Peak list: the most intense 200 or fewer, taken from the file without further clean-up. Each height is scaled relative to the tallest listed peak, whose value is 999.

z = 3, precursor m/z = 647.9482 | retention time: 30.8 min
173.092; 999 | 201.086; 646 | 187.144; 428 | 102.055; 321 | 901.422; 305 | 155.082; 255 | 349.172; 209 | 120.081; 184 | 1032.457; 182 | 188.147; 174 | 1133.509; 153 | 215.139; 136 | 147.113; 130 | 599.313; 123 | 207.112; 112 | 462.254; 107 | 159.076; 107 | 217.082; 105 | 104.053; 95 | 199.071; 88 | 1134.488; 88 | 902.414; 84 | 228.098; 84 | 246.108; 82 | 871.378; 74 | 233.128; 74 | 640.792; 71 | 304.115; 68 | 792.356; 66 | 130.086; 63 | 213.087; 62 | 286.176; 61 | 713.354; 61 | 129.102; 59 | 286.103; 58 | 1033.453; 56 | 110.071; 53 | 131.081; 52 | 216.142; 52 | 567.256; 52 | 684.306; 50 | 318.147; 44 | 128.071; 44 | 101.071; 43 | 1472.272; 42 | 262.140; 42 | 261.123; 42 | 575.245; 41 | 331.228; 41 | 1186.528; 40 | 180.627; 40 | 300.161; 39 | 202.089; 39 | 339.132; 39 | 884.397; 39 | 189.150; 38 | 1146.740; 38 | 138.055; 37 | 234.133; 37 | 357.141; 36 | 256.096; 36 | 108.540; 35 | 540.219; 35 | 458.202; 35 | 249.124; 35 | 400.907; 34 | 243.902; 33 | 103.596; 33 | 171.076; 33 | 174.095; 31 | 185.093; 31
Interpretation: AETGSESFTMGMNHLSDK (99%)
Mods: none; Elemental formula: C79H124N22O31S2; Calculated monoisotopic mass: 1940.8244 Da; Bond coverage: 12 of 17; Protein's organism: Salmo salar; Neutral mass: 1940.823 Da
Assignments:
  147.113 y1
  262.140 y2
  349.172 y3
  462.254 y4
  599.313 y5
  300.161 y5++
  713.354 y6
  901.422 y8
  1032.457 y9
  1133.509 y10
  567.256 y10++
  640.792 y11++
  684.306 y12++
  871.378 y16++
  201.086 b2
  129.102 y1-H2O
  130.086 y1-NH3
  884.397 y8-NH3
  173.092 a2
  131.081 TG-CO internal
  159.076 TG internal
  199.071 SE-H2O internal
  217.082 SE internal
  228.098 TGS-H2O internal
  246.108 TGS internal
  249.124 FT internal
  286.103 SES-H2O internal
  304.115 SES internal
  102.055 E immonium
  104.053 M immonium
  110.071 H immonium
  120.081 F immonium
  174.095 a2 M+1
  202.089 b2 M+1
  1033.453 y9 M+1

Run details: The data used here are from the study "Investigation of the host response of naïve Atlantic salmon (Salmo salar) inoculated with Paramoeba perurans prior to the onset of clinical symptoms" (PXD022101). The sample originates from Salmo salar. The sample: material: blood serum. Peptides were produced with trypsin as the protease. MS instrument: Q Exactive | fragmentation: HCD.